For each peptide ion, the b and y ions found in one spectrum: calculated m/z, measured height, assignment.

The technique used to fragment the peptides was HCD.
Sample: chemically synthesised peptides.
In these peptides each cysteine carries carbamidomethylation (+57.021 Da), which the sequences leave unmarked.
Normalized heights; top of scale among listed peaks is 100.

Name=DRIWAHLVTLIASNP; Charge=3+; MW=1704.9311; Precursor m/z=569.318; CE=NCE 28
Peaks
116.0706 / 100 [y1]
230.1135 / 10 [y2]
390.2010 / 10 [b6(2+)]
446.7430 / 14 [b7(2+)]
496.2773 / 16 [b8(2+)]
546.8011 / 50 [b9(2+)]
603.3431 / 87 [b10(2+)]
659.8851 / 86 [b11(2+)]
695.4037 / 63 [b12(2+)]
738.9197 / 25 [b13(2+)]
779.3947 / 6 [b6]
795.9412 / 14 [b14(2+)]
892.4788 / 8 [b7]
991.5472 / 10 [b8]
//

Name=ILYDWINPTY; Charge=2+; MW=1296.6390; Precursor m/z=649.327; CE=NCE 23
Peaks
182.0812 / 61 [y1]
227.1754 / 55 [b2]
380.1816 / 100 [y3]
390.2387 / 11 [b3]
494.2245 / 63 [y4]
505.2657 / 12 [b4]
691.3450 / 37 [b5]
804.4291 / 41 [b6]
918.4720 / 72 [b7]
1071.4781 / 17 [y8]
1116.5724 / 25 [b9]
//

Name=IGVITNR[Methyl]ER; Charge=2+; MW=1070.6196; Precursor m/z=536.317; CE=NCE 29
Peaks
171.1128 / 21 [b2]
175.1190 / 100 [y1]
270.1812 / 61 [b3]
304.1616 / 8 [y2]
383.2653 / 6 [b4]
401.7301 / 11 [y6(2+)]
451.2643 / 24 [y7(2+)]
479.7751 / 44 [y8(2+)]
689.3689 / 18 [y5]
802.4530 / 6 [y6]
897.5153 / 79 [b8]
//

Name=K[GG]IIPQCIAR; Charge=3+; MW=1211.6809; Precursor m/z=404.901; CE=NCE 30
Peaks
175.1190 / 28 [y1]
246.1561 / 36 [y2]
260.1390 / 4 [y4(2+)]
356.2292 / 37 [b2]
359.2401 / 48 [y3]
372.6947 / 38 [y6(2+)]
469.3133 / 73 [b3]
519.2708 / 100 [y4]
566.3660 / 5 [b4]
647.3293 / 29 [y5]
694.4246 / 8 [b5]
744.3821 / 79 [y6]
//

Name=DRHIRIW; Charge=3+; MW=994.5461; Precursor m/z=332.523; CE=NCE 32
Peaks
205.0972 / 41 [y1]
272.1353 / 100 [b2]
318.1812 / 11 [y2]
339.6934 / 65 [b5(2+)]
362.7163 / 10 [y5(2+)]
409.1942 / 83 [b3]
474.2823 / 62 [y3]
522.2783 / 17 [b4]
587.3664 / 68 [y4]
//

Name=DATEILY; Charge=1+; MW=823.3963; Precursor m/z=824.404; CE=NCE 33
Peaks
182.0812 / 4 [y1]
187.0713 / 17 [b2]
288.1190 / 36 [b3]
295.1652 / 11 [y2]
417.1616 / 100 [b4]
530.2457 / 31 [b5]
643.3297 / 4 [b6]
//

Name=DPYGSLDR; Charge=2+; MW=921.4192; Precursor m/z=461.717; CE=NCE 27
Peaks
175.1190 / 9 [y1]
213.0870 / 24 [b2]
290.1459 / 3 [y2]
355.6770 / 7 [y6(2+)]
376.1503 / 9 [b3]
403.2299 / 7 [y3]
404.2034 / 34 [y7(2+)]
433.1718 / 4 [b4]
490.2620 / 18 [y4]
520.2038 / 1 [b5]
547.2834 / 100 [y5]
710.3468 / 53 [y6]
//

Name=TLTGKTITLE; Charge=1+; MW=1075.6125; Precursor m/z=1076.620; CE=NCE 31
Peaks
148.0604 / 4 [y1]
215.1390 / 35 [b2]
261.1445 / 4 [y2]
316.1867 / 31 [b3]
373.2082 / 10 [b4]
501.3031 / 64 [b5]
602.3508 / 100 [b6]
704.4189 / 8 [y6]
715.4349 / 55 [b7]
761.4404 / 9 [y7]
816.4825 / 31 [b8]
862.4880 / 9 [y8]
929.5666 / 19 [b9]
//

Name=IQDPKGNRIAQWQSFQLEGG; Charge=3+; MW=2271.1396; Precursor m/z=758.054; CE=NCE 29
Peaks
133.0608 / 26 [y2]
242.1499 / 29 [b2]
262.1034 / 15 [y3]
357.1768 / 38 [b3]
375.1874 / 11 [y4]
455.2487 / 2 [b8(2+)]
503.2460 / 6 [y5]
547.3093 / 4 [b10(2+)]
611.3386 / 12 [b11(2+)]
704.3782 / 11 [b12(2+)]
760.3862 / 4 [y13(2+)]
768.4075 / 42 [b13(2+)]
811.9235 / 61 [b14(2+)]
885.4577 / 47 [b15(2+)]
909.4901 / 2 [b8]
949.4870 / 100 [b16(2+)]
958.4923 / 4 [y17(2+)]
1006.0291 / 23 [b17(2+)]
1022.5742 / 3 [b9]
1070.5503 / 4 [b18(2+)]
1093.6113 / 3 [b10]
1221.6698 / 5 [b11]
1407.7491 / 3 [b12]
//

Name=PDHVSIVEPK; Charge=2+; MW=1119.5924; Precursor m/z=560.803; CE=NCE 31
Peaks
147.1128 / 35 [y1]
213.0870 / 6 [b2]
244.1656 / 100 [y2]
350.1459 / 27 [b3]
373.2082 / 7 [y3]
449.2143 / 17 [b4]
454.7636 / 43 [y8(2+)]
472.2766 / 5 [y4]
512.2771 / 14 [y9(2+)]
536.2463 / 7 [b5]
585.3607 / 4 [y5]
649.3304 / 10 [b6]
672.3926 / 38 [y6]
748.3988 / 11 [b7]
771.4611 / 18 [y7]
877.4414 / 17 [b8]
908.5200 / 7 [y8]
1023.5469 / 5 [y9]
//